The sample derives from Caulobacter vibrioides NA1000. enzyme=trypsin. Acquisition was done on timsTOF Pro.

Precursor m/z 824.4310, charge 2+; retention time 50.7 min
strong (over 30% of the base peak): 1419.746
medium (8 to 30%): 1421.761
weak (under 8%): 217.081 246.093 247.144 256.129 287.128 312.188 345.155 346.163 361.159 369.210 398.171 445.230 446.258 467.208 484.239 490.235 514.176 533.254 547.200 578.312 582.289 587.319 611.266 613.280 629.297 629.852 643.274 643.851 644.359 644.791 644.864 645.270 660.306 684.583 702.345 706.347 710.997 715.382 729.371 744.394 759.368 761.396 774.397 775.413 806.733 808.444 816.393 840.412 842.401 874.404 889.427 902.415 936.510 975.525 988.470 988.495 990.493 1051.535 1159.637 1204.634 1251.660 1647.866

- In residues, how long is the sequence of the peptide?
  The peptide is 15 residues long.

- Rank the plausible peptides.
  VEPASLDQLLHPTID [0.99]

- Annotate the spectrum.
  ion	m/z
y4+	445.23
y5+ +H	582.29
y7+ +LL	808.44
y8+ +Q	936.51
y9+ +D	1051.54
y11+ +SL	1251.66
y13+ +PA	1419.75
b5+	484.24
b8+ +LDQ	840.41
precursor+	1647.87
int PAS	256.13

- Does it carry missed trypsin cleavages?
  No site was missed.

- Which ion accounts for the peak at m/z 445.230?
  The signal at m/z 445.230 is annotated y4+: the last 4 residues (PTID), charge 1+.